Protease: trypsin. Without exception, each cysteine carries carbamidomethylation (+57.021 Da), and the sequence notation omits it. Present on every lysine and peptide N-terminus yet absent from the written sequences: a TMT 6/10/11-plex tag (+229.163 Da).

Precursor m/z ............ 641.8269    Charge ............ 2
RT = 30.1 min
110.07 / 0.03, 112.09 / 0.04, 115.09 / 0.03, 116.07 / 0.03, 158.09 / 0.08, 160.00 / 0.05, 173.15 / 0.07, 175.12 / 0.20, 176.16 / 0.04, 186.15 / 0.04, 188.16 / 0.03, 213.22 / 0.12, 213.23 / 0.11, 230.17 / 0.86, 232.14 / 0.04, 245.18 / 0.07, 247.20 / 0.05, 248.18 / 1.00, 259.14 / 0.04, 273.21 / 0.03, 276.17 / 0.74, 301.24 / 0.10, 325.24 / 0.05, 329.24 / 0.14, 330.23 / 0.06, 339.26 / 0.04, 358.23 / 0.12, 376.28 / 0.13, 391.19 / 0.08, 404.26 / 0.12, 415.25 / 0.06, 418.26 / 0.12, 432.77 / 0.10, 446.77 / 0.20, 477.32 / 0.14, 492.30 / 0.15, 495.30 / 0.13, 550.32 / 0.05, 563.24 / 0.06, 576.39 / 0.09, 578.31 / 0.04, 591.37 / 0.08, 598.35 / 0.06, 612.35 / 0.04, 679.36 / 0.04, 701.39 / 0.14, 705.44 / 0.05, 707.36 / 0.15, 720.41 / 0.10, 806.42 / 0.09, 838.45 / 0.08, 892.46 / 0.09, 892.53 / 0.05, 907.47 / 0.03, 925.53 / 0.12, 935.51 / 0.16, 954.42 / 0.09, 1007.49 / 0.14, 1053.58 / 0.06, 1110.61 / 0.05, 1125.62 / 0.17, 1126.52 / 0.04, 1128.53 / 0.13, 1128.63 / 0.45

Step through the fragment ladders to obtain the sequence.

The uncharged mass of the precursor at m/z 641.8269 (2+) is 1281.639 Da.

y ions, from the C-terminus, starting at water plus a proton (19.018):
y1 175.12: +156.10 = R
y2 276.17: +101.05 = T
y3 391.19: +115.02 = D
y5 563.24: +172.05 = maybe D + G; order not shown
y? 954.42: +391.18 = residues left unassigned
Subtracting the last y ion from MH+: 328.23 = V with the terminal +229.16

Take a proton (1.007) as the start and read the b series from the N-terminus:
b1 329.24: +328.23 = V with the terminal +229.16
b2 492.30: +163.06 = Y
b3 591.37: +99.07 = V
b4 720.41: +129.04 = E
b6 892.46: +172.05 = maybe D + G; order not shown
b7 1007.49: +115.03 = D
Beyond the last b ion, up to the whole peptide (MH+, less water): 257.15 = maybe R + T; order not shown

The steps fix VYVE(172.05 Da)DTR, where a mass stands for residues that they leave open.

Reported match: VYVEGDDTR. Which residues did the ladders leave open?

172.05 Da is GD, whose residues add up to 172.048.
The peptide's calculated mass is 1281.640 Da.

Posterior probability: 99%
Fragment matches:
y(1) +R 175.12
y(2) +T 276.17
y(3) +D 391.19
y(5) +GD 563.24
y(8) +YVE 954.42
b(1) +V 329.24
b(2) +Y 492.30
b(3) +V 591.37
b(4) +E 720.41
b(6) +GD 892.46
b(7) +D 1007.49
y(1)-NH3 158.09
y(2)-NH3 259.14
a(1) 301.24
R-NH3 immonium 112.09
tag ion 230.17